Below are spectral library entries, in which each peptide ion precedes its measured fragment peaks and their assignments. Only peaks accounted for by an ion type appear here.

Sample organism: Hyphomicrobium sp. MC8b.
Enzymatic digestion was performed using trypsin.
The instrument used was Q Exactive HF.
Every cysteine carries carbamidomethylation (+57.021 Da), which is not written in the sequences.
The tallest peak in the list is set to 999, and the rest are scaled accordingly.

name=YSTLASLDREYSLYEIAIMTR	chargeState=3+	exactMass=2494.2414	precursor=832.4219
175.12	453 (y1)
185.13	125 (internal LA)
187.14	256 (internal TL-CO)
197.13	93 (internal TL-H2O)
215.14	173 (internal TL)
223.11	375 (a2)
233.09	431 (b2-H2O)
251.10	185 (b2)
259.14	227 (y2-NH3)
265.12	134 (internal EY-CO)
276.17	174 (y2)
293.11	290 (internal EY)
334.14	643 (b3-H2O)
390.18	242 (y3-NH3)
407.21	392 (y3)
503.27	79 (y4-NH3)
520.29	526 (y4)
591.33	999 (y5)
704.41	792 (y6)
814.42	88 (y13-NH3++)
822.92	390 (y13++)
936.98	155 (y15++)
980.50	648 (y16++)
996.52	832 (y8)
1007.01	89 (y17-H2O++)
1007.51	219 (b9)
1016.01	799 (y17++)
1072.56	322 (y18++)
1108.57	82 (a10)
1109.59	275 (y9)
1118.55	87 (b10-H2O)
1123.08	400 (y19++)
1136.56	215 (b10)
1196.63	297 (y10)
1299.62	106 (b11)
1359.69	251 (y11)
1368.64	201 (b12-H2O)
1386.65	217 (b12)
1471.74	255 (a13)
1488.74	117 (y12)
1499.73	209 (b13)
$$$$
Probability: 99%

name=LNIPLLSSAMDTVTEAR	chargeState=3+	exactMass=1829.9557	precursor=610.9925
158.09	78 (y1-NH3)
173.13	83 (internal LS-CO)
175.12	332 (y1)
183.11	243 (internal LS-H2O)
183.15	526 (internal IP-CO)
200.14	159 (a2)
201.12	100 (internal LS)
211.11	189 (b2-NH3)
211.14	545 (internal IP)
217.08	32 (internal DT)
227.17	33 (internal LL)
228.10	62 (internal SSA-H2O)
228.13	999 (b2)
229.13	150 (y2-NH3)
246.11	30 (internal SSA)
246.16	554 (y2)
247.08	58 (internal MD)
302.14	31 (internal TEA)
318.11	33 (internal AMD)
324.23	188 (internal IPL)
341.22	92 (b3)
375.20	137 (y3)
411.26	100 (internal PLLS)
421.24	64 (b4-NH3)
438.27	95 (b4)
476.25	679 (y4)
534.33	59 (b5-NH3)
551.36	144 (b5)
575.32	262 (y5)
664.43	80 (b6)
676.36	437 (y6)
773.38	106 (y7-H2O)
791.39	475 (y7)
904.42	94 (y8-H2O)
922.43	284 (y8)
993.46	71 (y9)
1062.49	32 (y10-H2O)
1080.50	102 (y10)
1149.52	92 (y11-H2O)
1167.53	168 (y11)
1262.61	67 (y12-H2O)
1280.62	99 (y12)
$$$$
Probability: 99%

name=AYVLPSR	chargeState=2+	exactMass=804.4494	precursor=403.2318
60.04	18 (immonium S)
70.07	226 (immonium P)
72.08	453 (immonium V)
86.10	123 (immonium L/I)
112.09	33 (immonium R-NH3)
129.11	18 (immonium R)
136.08	999 (immonium Y)
158.09	46 (y1-NH3)
175.12	334 (y1)
185.09	49 (internal PS)
207.11	733 (a2)
235.11	377 (b2)
245.12	26 (y2-NH3)
334.18	28 (b3)
341.19	28 (y3-H2O)
342.18	221 (y3-NH3)
359.20	429 (y3)
455.26	25 (y4-NH3)
472.29	347 (y4)
571.36	381 (y5)
$$$$
Probability: 95%

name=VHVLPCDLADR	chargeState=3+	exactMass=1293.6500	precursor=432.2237
110.07	110 (immonium H)
112.09	61 (immonium R-NH3)
133.04	169 (immonium C(cam))
158.09	175 (y1-NH3)
175.12	912 (y1)
185.16	313 (internal VL-CO)
201.12	132 (internal DL-CO)
209.14	63 (a2)
211.15	22 (internal LP)
213.16	65 (internal VL)
229.12	55 (internal DL)
237.13	617 (b2)
258.09	27 (internal PC)
273.12	137 (y2-NH3)
276.06	25 (internal CD)
290.15	99 (y2)
336.20	999 (b3)
344.16	59 (y3-NH3)
350.22	54 (internal HVL)
361.18	467 (y3)
373.11	137 (internal PCD)
421.29	25 (a4)
449.29	390 (b4)
474.27	318 (y4)
486.20	22 (internal LPCD)
589.29	261 (y5)
749.32	57 (y6)
$$$$
Probability: 99%